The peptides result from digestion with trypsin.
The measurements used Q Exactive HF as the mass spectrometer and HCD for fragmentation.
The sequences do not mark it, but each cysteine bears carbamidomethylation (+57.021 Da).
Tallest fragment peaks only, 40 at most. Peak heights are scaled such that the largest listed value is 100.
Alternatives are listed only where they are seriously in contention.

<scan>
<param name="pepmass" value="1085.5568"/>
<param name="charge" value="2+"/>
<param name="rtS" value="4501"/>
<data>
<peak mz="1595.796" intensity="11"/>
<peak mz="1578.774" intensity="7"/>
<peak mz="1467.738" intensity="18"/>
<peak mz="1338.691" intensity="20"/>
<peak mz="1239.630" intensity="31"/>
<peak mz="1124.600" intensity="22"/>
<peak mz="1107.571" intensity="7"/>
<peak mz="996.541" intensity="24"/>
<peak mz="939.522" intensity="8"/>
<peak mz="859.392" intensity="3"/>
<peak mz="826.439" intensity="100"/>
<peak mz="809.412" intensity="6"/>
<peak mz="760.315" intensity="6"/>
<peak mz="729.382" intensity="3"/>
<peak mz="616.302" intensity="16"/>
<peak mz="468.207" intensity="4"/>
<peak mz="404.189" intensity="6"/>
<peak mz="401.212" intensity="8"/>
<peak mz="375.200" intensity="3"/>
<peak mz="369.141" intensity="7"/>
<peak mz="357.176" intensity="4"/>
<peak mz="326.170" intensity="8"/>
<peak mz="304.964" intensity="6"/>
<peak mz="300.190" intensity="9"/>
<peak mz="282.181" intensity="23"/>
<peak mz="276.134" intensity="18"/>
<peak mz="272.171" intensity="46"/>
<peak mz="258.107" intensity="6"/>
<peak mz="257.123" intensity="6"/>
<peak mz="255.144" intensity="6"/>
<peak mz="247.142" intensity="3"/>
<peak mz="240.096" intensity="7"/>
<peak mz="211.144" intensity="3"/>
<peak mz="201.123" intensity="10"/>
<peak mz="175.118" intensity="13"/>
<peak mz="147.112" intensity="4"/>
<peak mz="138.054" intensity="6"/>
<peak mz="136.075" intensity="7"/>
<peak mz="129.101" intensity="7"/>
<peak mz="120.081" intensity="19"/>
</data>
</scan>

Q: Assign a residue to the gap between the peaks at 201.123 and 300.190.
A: Spacing 99.067 -> valine (V), residue mass 99.068.

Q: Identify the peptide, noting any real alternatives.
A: LSVFQQEVDQGLPLSQEPR
Assignment confidence: very high, 99%
Alternative assignments: nothing close

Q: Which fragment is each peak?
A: {"y1": 175.12, "y2": 272.17, "y3": 401.21, "y5": 616.30, "y6": 729.38, "y7": 826.44, "y8": 939.52, "y9": 996.54, "y10": 1124.60, "y11": 1239.63, "y12": 1338.69, "y13": 1467.74, "y14": 1595.80, "b2": 201.12, "b3": 300.19, "y2-NH3": 255.14, "y7-NH3": 809.41, "y10-NH3": 1107.57, "y14-NH3": 1578.77, "b3-H2O": 282.18, "int(LP)": 211.14, "int(QE-H2O)": 240.10, "int(VF)": 247.14, "int(QQ)": 257.12, "int(QE)": 258.11, "int(FQ)": 276.13, "int(QEV)": 357.18, "int(VFQ)": 375.20, "int(FQQ)": 404.19, "Imm-F": 120.08}

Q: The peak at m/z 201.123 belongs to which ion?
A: What appears at m/z 201.123 is b2, namely the first 2 residues (LS), charge 1+.

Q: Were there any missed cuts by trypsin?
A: None were missed.